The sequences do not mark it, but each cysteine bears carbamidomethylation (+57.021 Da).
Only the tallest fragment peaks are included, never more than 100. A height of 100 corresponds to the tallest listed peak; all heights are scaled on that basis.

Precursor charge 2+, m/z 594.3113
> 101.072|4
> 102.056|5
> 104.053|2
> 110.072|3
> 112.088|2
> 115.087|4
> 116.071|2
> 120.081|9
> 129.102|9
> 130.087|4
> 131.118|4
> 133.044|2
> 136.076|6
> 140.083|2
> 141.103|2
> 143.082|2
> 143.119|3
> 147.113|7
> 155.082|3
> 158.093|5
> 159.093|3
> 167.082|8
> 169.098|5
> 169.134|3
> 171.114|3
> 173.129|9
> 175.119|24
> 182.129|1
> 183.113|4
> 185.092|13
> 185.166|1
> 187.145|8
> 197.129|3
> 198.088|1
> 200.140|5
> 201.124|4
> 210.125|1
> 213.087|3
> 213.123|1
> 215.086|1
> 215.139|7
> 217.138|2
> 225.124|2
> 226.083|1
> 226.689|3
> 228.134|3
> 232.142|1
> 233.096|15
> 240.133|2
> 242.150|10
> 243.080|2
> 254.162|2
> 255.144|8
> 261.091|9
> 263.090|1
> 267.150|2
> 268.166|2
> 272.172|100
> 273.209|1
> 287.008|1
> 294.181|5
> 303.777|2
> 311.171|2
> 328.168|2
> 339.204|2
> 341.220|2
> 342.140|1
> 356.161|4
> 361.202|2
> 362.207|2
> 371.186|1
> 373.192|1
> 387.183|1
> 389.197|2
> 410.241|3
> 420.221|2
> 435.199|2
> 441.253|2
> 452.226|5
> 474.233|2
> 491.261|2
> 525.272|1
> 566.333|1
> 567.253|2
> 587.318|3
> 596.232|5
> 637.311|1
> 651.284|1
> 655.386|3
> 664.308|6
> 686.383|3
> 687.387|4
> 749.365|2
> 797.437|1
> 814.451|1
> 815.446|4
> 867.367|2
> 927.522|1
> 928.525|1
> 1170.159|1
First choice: EMIQVLSDPR, very high
Modified residues: none
Formula: C50H86N14O17S
Explained intensity: 56%
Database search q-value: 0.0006
Source protein: Karst, isoform E (kst, A8JNJ6)
Residues: 465-474
Species: Drosophila melanogaster
Precursor neutral mass: 1186.608 Da
Fragment assignments:
ion	m/z
imm Q	101.072
a1	102.056
imm M	104.053
imm R-NH3	112.088
y1-NH3	158.093
internal-LS-CO	173.129
y1	175.119
internal-LS-H2O	183.113
internal-DP-CO	185.092
internal-QV-CO	200.140
internal-LS	201.124
internal-DP	213.087
internal-QV	228.134
a2	233.096
internal-IQ	242.150
b2-H2O	243.080
y2-H2O	254.162
y2-NH3	255.144
b2	261.091
y2	272.172
internal-IQV	341.220
b3-H2O	356.161
internal-MIQ	373.192
y4	474.233
y5	587.318
y6	686.383
y7	814.451
y8	927.522
y8 13C	928.525

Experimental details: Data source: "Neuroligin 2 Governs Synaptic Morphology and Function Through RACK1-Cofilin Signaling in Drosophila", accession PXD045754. In terms of species, the sample is from Drosophila melanogaster. Protein digestion was performed with trypsin. The instrument was Q Exactive, and the fragmentation method was HCD.